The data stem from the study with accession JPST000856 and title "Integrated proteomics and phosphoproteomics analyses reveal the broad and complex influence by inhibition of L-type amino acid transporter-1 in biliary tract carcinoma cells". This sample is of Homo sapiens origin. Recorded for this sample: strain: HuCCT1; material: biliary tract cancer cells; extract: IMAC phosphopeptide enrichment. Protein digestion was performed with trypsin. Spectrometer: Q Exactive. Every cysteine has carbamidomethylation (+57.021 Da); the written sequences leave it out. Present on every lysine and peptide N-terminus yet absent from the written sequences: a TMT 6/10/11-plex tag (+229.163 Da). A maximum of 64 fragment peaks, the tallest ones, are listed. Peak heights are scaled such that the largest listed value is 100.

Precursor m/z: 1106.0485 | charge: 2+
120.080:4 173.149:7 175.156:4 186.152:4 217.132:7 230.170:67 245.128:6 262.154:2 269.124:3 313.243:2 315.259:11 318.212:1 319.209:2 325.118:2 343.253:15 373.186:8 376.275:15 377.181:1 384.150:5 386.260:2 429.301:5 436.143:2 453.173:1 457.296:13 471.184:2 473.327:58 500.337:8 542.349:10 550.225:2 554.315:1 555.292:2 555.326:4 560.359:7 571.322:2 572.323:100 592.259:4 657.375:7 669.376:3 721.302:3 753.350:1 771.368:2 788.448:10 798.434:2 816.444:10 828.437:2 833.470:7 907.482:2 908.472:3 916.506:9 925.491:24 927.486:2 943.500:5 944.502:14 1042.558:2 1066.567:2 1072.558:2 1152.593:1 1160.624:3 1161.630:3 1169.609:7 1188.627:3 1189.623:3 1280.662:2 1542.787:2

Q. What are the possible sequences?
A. LNDPFQPFPGNDS[Phospho]PK, 99%

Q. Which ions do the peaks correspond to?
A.
120.080  F immonium
217.132  PF-CO internal
230.170  whole tag
245.128  PF internal
269.124  PGN internal
315.259  a1
343.253  b1
373.186  PFQ internal
376.275  y1
384.150  PGND internal
429.301  a2
457.296  b2
473.327  y2
542.349  y3-H3PO4
554.315  b3-H2O
555.292  b3-NH3
572.323  b3
657.375  y4-H3PO4
669.376  b4
788.448  a5
798.434  b5-H2O
816.444  b5
828.437  y6-H3PO4
916.506  a6
925.491  y7-H3PO4
944.502  b6
1072.558  y8-H3PO4
1160.624  a8
1161.630  a8 iso1
1169.609  y9-H3PO4
1188.627  b8
1189.623  b8 iso1

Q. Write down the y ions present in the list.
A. y1 and y2.

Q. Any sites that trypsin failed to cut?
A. Count: 0.

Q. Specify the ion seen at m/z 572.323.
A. m/z 572.323 is labelled b3, which refers to the first 3 residues (LND), charge 1+.